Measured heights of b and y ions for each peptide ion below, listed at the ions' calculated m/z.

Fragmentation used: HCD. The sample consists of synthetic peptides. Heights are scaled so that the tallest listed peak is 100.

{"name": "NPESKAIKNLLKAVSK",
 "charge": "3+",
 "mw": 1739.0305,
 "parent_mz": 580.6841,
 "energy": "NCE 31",
 "peak_mz": [147.113, 212.103, 234.145, 341.146, 404.250, 434.748, 436.782, 500.829, 532.345, 592.890, 645.429, 700.453, 753.954, 764.975, 813.501, 872.556],
 "h": [66, 41, 54, 28, 21, 20, 39, 35, 59, 39, 48, 100, 20, 92, 75, 30],
 "ion": ["y1", "b2", "y2", "b3", "y4", "b8++", "y8++", "y9++", "y5", "y11++", "y6", "y13++", "b14++", "y14++", "y15++", "y8"]}

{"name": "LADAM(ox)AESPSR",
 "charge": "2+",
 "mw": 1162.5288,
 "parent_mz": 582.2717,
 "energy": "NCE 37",
 "peak_mz": [175.119, 185.128, 262.151, 300.155, 359.204, 371.193, 397.179, 432.698, 446.236, 518.228, 525.730, 575.278, 589.265, 646.315, 718.308, 793.351, 864.388, 979.415, 1050.452],
 "h": [12, 37, 3, 48, 29, 8, 7, 3, 75, 2, 1, 50, 1, 100, 1, 23, 13, 19, 8],
 "ion": ["y1", "b2", "y2", "b3", "y3", "b4", "y7++", "y8++", "y4", "b5", "y10++", "y5", "b6", "y6", "b7", "y7", "y8", "y9", "y10"]}

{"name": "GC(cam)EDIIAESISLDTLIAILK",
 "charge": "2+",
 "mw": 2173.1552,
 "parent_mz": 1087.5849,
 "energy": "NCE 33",
 "peak_mz": [147.113, 218.059, 260.197, 347.102, 444.318, 462.129, 557.402, 575.213, 688.297, 771.534, 1086.677, 1286.793, 1415.836, 1486.873, 1599.957],
 "h": [41, 79, 40, 19, 62, 100, 31, 80, 13, 32, 37, 50, 14, 36, 16],
 "ion": ["y1", "b2", "y2", "b3", "y4", "b4", "y5", "b5", "b6", "y7", "y10", "y12", "y13", "y14", "y15"]}

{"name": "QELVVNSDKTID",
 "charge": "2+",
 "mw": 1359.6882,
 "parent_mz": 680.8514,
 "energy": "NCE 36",
 "peak_mz": [134.045, 247.129, 258.108, 348.177, 371.193, 470.261, 476.271, 552.301, 569.329, 591.298, 678.330, 792.373, 885.431, 891.442, 990.510, 1103.594, 1114.574],
 "h": [5, 13, 100, 2, 85, 15, 25, 8, 3, 13, 18, 30, 3, 23, 9, 6, 2],
 "ion": ["y1", "y2", "b2", "y3", "b3", "b4", "y4", "y10++", "b5", "y5", "y6", "y7", "b8", "y8", "y9", "y10", "b10"]}

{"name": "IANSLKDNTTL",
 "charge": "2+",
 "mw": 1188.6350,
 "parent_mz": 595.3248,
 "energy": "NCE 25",
 "peak_mz": [132.102, 185.128, 233.150, 299.171, 334.197, 386.203, 479.254, 499.287, 503.264, 529.777, 538.783, 691.362, 742.409, 804.446, 856.452, 891.478, 957.500, 1005.521, 1058.548, 1076.558],
 "h": [30, 71, 68, 20, 4, 15, 15, 10, 12, 20, 6, 36, 5, 29, 18, 37, 66, 100, 24, 43],
 "ion": ["y1", "b2", "y2", "b3", "y3", "b4", "b9++", "b5", "y9++", "b10++", "y10++", "y6", "b7", "y7", "b8", "y8", "b9", "y9", "b10", "y10"]}

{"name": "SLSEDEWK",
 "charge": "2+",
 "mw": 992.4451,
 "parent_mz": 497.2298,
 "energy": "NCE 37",
 "peak_mz": [147.113, 201.123, 289.134, 333.192, 462.235, 577.262, 706.304, 793.336, 906.420],
 "h": [23, 45, 1, 100, 13, 24, 9, 67, 1],
 "ion": ["y1", "b2", "y4++", "y2", "y3", "y4", "y5", "y6", "y7"]}

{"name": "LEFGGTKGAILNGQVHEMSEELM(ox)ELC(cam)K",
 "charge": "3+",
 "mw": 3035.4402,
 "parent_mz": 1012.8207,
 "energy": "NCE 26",
 "peak_mz": [147.113, 243.134, 307.143, 390.202, 420.228, 693.872, 733.388, 776.328, 811.936, 825.862, 876.457, 941.978, 1031.966, 1152.537, 1154.507, 1171.078, 1285.547, 1295.619, 1309.117, 1324.130, 1386.738, 1414.590, 1485.806],
 "h": [48, 59, 66, 21, 27, 21, 17, 67, 41, 33, 64, 27, 23, 100, 26, 41, 45, 27, 37, 21, 24, 20, 22],
 "ion": ["y1", "b2", "y2", "b3", "y3", "b14++", "b7", "y12++", "b16++", "y13++", "b17++", "b18++", "y17++", "y20++", "y9", "b22++", "y10", "y23++", "b24++", "y24++", "b14", "y11", "b15"]}